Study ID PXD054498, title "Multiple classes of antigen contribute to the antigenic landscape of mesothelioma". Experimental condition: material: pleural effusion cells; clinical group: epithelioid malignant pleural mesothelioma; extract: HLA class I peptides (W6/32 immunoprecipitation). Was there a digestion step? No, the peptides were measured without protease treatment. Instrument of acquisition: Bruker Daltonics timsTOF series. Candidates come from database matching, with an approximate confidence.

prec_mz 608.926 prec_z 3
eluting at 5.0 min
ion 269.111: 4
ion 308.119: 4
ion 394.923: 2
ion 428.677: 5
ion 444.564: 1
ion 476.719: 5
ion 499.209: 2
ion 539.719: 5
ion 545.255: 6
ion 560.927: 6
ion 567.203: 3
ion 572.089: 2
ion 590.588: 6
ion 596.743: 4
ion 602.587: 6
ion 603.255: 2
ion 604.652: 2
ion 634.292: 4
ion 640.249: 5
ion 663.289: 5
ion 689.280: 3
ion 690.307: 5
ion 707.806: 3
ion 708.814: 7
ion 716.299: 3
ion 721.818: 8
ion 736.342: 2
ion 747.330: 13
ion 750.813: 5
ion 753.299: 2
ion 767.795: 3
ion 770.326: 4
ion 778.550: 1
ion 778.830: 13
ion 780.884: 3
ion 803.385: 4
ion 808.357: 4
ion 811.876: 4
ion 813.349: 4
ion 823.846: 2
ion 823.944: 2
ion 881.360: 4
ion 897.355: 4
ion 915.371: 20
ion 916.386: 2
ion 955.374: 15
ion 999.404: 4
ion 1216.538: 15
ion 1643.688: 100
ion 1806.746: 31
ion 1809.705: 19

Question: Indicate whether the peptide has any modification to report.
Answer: No, nothing to report.

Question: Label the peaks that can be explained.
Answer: 269.11 = y2+, 915.37 = y9+, 539.72 = y10++, 596.74 = y12++, 640.25 = y13++, 690.31 = b7+, 747.33 = b8+, 499.21 = b10++, 721.82 = b14++, 778.83 = b16++, 1643.69 = b17+, 308.12 = y3-H2O+, 897.36 = y9-H2O+, 770.33 = b16-NH3++, 813.35 = b17-H2O++, 603.26 = prec-NH3+++, 916.39 = y9+ isotope

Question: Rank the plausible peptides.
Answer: SSRSQSGGYSDRSSGGSY
Estimated confidence: firm, 99%
Alternative assignments: none

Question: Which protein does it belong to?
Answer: Cold-inducible RNA-binding protein (CIRBP, Q14011), residues 143 to 160.

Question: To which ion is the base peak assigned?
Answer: The ion at m/z 1643.688 is b17+, corresponding to the first 17 residues (SSRSQSGGYSDRSSGGS), charge 1+.